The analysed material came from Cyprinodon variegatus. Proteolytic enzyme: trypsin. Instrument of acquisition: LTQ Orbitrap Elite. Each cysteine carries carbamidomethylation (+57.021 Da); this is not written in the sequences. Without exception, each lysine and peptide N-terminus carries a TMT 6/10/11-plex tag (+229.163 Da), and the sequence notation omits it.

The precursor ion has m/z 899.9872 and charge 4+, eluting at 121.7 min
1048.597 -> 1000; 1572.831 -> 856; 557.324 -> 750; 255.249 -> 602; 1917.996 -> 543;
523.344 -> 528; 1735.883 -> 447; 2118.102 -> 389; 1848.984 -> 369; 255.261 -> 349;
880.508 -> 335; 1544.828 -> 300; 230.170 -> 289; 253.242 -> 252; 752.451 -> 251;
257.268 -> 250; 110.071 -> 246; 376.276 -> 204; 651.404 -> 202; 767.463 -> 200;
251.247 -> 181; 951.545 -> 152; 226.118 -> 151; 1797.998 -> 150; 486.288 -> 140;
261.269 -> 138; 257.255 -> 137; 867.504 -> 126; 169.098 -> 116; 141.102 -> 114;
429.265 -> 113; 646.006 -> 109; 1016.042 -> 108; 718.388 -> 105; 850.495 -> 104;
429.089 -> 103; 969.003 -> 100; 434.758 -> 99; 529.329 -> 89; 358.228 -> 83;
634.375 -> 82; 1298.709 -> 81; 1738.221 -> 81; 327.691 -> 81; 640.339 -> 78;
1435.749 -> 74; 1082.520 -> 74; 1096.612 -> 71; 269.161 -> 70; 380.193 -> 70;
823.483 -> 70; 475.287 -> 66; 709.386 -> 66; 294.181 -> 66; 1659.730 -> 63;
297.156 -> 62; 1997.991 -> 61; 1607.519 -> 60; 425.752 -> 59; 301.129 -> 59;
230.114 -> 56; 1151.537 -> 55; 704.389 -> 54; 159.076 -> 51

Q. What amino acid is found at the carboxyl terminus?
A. K (lysine).

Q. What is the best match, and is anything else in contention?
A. QAGAPLTVETTHHYLSLSAENVPAGATQFK
Posterior probability: 0.99

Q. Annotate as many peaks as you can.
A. 1048.597 [y8]; 1572.831 [b13]; 557.324 [b4]; 1917.996 [b16-H2O]; 523.344 [y2]; 1735.883 [b14]; 2118.102 [b18-H2O]; 1848.984 [b15]; 880.508 [y6]; 1544.828 [a13]; 230.170 [tag ion]; 752.451 [y4]; 110.071 [immonium H]; 376.276 [y1]; 651.404 [y3]; 767.463 [b6]; 951.545 [y7]; 226.118 [internal GAP]; 486.288 [b3]; 169.098 [internal AP]; 141.102 [internal AP-CO]; 429.265 [b2]; 646.006 [b16^3]; 1016.042 [b17-H2O^2]; 718.388 [b12^2]; 850.495 [b7-H2O]; 529.329 [a4]; 358.228 [b1]; 634.375 [y3-NH3]; 1298.709 [b11]; 1096.612 [b9]; 823.483 [y5]; 709.386 [b12-H2O^2]; 297.156 [internal AGAP]; 301.129 [internal HY]; 230.114 [internal TQ]; 159.076 [internal SA]